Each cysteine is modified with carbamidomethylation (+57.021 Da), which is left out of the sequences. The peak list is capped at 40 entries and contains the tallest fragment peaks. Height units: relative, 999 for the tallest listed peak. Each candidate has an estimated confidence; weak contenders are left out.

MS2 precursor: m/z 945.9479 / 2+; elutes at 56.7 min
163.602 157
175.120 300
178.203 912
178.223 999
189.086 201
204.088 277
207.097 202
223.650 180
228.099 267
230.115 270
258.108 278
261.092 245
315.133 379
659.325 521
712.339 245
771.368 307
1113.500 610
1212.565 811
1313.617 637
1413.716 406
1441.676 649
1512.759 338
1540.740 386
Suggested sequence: MELERPGGNEVTQVGSTS
Estimated confidence: very likely
Modifications: none
Formula: C76H127N23O31S
Monoisotopic mass: 1889.8789 Da
Precursor error: +1.2 ppm
Matched intensity: 50%
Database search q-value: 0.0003
Measured neutral mass: 1889.881 Da
Ion assignments: [(189.086, "y2-H2O"), (207.097, "y2"), (230.115, "int. TQ"), (261.092, "b2"), (659.325, "b5"), (712.339, "b13-H2O²⁺"), (1113.500, "b10"), (1212.565, "b11"), (1313.617, "b12"), (1441.676, "b13"), (1540.740, "b14")]

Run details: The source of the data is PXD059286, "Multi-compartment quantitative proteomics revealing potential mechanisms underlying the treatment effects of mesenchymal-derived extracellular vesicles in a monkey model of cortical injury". The biological source of the sample is Macaca mulatta. Experimental condition: material: depleted plasma; health: cortical injury of primary motor cortex; time: 14 days after injury (before second infusion). Proteolytic enzyme: trypsin. Setup: Orbitrap Fusion Lumos, HCD.